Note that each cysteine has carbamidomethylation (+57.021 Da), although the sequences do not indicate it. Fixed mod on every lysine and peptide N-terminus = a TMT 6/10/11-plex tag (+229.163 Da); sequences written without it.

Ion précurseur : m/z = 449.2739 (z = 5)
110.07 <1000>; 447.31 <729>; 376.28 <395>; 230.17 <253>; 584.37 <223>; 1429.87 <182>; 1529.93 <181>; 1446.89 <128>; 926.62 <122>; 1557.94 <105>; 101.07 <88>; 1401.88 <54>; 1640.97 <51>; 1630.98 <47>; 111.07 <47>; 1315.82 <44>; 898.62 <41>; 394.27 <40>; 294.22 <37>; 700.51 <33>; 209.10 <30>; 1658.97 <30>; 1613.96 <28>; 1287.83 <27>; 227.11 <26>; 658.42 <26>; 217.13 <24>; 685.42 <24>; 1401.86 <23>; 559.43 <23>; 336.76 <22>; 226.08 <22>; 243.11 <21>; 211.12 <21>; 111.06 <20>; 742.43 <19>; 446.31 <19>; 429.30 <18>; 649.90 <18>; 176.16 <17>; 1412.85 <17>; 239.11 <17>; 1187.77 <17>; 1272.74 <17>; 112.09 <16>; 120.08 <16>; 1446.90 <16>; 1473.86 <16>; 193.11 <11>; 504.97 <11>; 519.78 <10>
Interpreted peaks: y1 +K 376.28; y2 +A 447.31; y3 +H 584.37; y4 +T 685.42; b1++ +K 294.22; b2 +L 700.51; b3++ +S 394.27; b6 +RPF 1187.77; b7 +Q 1315.82; b7++ 658.42; b8 +N 1429.87; b9 +Q 1557.94; b10 +T 1658.97; y2-H2O 429.30; y7-NH3++ 519.78; b4-NH3 926.62; b7-NH3++ 649.90; b8-NH3 1412.85; b10-H2O 1640.97; a1 559.43; a7 1287.83; a8 1401.88; a9 1529.93; a10 1630.98; int. HA 209.10; int. TH-CO 211.12; int. TH 239.11; int. QN 243.11; immonium Q 101.07; immonium H 110.07; immonium R-NH3 112.09; immonium F 120.08; tag ion 230.17; immonium H isotope 111.07
ID: KLSRPFQNQTHAK
How sure: near certain, 99%
Also possible: -
Theoretical neutral mass: 2241.3315 Da
Precursor mass error: +0.7 ppm
Intensity explained: 90%
Bonds covered: 10 of 12
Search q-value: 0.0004
Neutral mass: 2241.333 Da
Order not fixed by the main ion series: R4-F6

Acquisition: The biological source of the sample is Homo sapiens. Recorded for this sample: material: lysate mix of HEK293, K-562, HepG2 cells and placenta; method: kinobeads pull-down, TMT labelled. Proteolysis: trypsin.